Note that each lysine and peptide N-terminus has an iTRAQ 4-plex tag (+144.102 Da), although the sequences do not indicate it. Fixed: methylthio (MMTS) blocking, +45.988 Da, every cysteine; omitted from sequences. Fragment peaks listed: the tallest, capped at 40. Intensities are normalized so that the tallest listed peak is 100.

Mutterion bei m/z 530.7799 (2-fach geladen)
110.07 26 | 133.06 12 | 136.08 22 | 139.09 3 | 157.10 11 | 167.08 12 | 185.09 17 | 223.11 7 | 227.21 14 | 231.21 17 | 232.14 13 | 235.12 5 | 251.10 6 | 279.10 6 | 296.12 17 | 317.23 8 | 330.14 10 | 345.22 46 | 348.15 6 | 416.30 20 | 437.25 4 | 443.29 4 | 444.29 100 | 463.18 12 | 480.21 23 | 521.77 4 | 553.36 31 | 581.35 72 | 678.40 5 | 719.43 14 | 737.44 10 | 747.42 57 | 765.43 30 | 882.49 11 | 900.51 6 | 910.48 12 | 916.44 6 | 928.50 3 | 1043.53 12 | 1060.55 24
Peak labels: 133.06 y1, 296.12 y2, 480.21 y4, 232.14 b1, 345.22 b2, 444.29 b3, 581.35 b4, 678.40 b5, 765.43 b6, 928.50 b7, 279.10 y2-NH3, 463.18 y4-NH3, 747.42 b6-H2O, 910.48 b7-H2O, 317.23 a2, 416.30 a3, 553.36 a4, 737.44 a6, 900.51 a7, 521.77 parent-H2O++, 1060.55 parent, 157.10 int PS-CO, 167.08 int PS-H2O, 185.09 int PS, 223.11 int SY-CO, 235.12 int HP, 251.10 int SY, 330.14 int PSY-H2O, 348.15 int PSY, 110.07 imm(H), 136.08 imm(Y)
Best candidate: SIVHPSYN
Certainty: 0.99
PTMs: only the fixed ones; Monoisotopic mass: 1059.5471 Da; Backbone bonds with an ion: 7 of 7; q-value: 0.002; Protein match: Serine protease 1 (PRSS1, P00760); Position in protein: 93-100; Measured neutral mass: 1059.545 Da; Peptide ends: one end was not made by the enzyme; Residues whose order the peaks leave open: none

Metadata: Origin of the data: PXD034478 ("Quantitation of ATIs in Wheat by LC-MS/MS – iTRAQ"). Organisms in this study: Triticum aestivum and Triticum turgidum subsp. durum. Flour extracted with 50% 1-propanol/Tris/DTT (total extractable protein), acetone precipitation, trypsin digestion, iTRAQ 4-plex labelling, high-pH RP fractionation into 12 fractions, nanoLC on PepMap C18 with Q Exactive HF DDA. Sample conditions: material: wholemeal flour (grain); extract: total extractable protein (50% 1-propanol, Tris-HCl, DTT), tryptic peptides; itraq mix: control cultivar (114, 116) and ATI-silenced line (115, 117). The proteins were cleaved with trypsin. The data come from Q Exactive HF.